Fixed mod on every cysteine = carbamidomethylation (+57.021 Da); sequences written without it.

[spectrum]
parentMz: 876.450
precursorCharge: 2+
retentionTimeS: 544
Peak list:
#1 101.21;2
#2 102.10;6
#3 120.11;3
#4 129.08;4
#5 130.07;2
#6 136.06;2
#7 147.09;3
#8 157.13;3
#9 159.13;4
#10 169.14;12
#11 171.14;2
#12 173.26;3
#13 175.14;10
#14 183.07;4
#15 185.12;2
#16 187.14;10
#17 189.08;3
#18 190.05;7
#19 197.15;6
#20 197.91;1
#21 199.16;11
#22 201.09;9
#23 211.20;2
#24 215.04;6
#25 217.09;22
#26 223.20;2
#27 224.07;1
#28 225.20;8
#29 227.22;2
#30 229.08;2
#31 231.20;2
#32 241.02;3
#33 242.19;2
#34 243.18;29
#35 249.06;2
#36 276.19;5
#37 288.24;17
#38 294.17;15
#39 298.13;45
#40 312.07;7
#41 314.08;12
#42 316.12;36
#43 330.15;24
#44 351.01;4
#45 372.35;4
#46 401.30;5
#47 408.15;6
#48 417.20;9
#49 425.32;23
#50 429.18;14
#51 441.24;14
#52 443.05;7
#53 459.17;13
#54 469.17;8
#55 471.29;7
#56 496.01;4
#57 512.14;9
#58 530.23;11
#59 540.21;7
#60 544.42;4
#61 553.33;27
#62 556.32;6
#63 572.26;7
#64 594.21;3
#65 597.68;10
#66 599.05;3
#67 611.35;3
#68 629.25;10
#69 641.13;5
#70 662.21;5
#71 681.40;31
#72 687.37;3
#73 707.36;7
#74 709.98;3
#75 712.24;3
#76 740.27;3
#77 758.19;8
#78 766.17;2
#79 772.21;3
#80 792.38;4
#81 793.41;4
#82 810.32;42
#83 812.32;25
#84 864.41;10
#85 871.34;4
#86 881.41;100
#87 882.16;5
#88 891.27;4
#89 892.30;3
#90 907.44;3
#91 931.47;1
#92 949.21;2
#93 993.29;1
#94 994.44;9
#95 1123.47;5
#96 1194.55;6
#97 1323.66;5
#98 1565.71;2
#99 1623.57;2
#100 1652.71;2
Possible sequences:
* VSELEAELAEQQHLR (prob. 0.99)
Chemical formula: C74H122N22O27
Theoretical neutral mass: 1750.8850 Da
Backbone bonds with an ion: 13 of 14
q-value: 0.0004
Observed mass: 1750.885 Da
Ions assigned:
  157.13 y1-H2O
  159.13 a2
  169.14 b2-H2O
  175.14 y1
  187.14 b2
  288.24 y2
  298.13 b3-H2O
  316.12 b3
  401.30 a4
  408.15 y3-NH3
  425.32 y3
  429.18 b4
  441.24 y7 2+
  530.23 a5
  540.21 b5-H2O
  553.33 y4
  597.68 y10 2+
  611.35 b6-H2O
  629.25 b6
  681.40 y5
  740.27 b7-H2O
  792.38 y6-H2O
  793.41 y6-NH3
  810.32 y6
  864.41 y7-NH3
  871.34 b8
  881.41 y7
  994.44 y8
  1194.55 y10
  1323.66 y11

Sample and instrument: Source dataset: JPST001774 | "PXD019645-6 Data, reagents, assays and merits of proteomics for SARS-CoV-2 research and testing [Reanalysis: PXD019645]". The data also support Vero E6 genome annotation and spectral libraries for DIA and PRM assays of viral proteins. Cell line lysates digested to peptides, analysed on an Orbitrap Fusion Lumos; includes stable isotope labelled and PRM assays; these runs are reprocessed search results. Protease used: trypsin. Which instrument? Orbitrap Fusion Lumos. Fragments were measured at unit resolution, so match them within 0.5 m/z.